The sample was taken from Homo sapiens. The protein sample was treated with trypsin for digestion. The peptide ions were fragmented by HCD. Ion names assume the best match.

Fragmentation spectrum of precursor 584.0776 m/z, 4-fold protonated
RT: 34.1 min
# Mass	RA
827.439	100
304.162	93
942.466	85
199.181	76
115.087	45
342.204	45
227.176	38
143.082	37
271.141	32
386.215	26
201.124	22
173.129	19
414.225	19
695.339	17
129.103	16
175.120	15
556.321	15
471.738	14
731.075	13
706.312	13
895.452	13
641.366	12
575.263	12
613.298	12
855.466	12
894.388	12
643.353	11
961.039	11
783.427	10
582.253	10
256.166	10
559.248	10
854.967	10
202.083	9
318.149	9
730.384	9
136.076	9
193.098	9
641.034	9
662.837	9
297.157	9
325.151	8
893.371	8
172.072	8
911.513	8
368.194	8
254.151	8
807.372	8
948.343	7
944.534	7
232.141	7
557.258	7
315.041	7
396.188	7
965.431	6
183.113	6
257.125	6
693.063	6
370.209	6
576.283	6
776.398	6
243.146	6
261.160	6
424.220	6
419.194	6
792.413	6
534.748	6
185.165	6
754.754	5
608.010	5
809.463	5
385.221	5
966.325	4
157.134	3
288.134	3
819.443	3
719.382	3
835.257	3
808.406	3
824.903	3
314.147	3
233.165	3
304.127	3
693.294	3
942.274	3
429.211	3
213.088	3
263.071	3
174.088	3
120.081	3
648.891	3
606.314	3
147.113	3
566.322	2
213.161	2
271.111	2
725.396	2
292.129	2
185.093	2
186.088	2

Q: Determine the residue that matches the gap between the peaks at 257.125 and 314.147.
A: The spacing comes out at 57.022. That corresponds to glycine (G), residue mass 57.021.

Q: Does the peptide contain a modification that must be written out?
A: No, none to report.

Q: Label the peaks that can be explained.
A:
115.09 → a2+
136.08 → Y immonium
143.08 → b2+
175.12 → y1+
256.17 → internal GVV
257.13 → b3+
271.14 → internal NGV
304.16 → y2+
314.15 → b4+
370.21 → internal NGVV
396.19 → b5-NH3+
419.19 → y3+
566.32 → y20++++
582.25 → y4+
608.01 → y15+++
641.03 → y16+++
641.37 → y16+++ iso1
693.06 → y18+++
695.34 → y5+
731.08 → y19+++
754.75 → y20+++
819.44 → y13++
854.97 → y14++
855.47 → y14++ iso1
895.45 → y7+
911.51 → y15++
961.04 → y16++

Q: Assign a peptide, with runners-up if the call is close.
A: AANGVVLATEKKQKSILYDER
Certainty: almost certain, 99%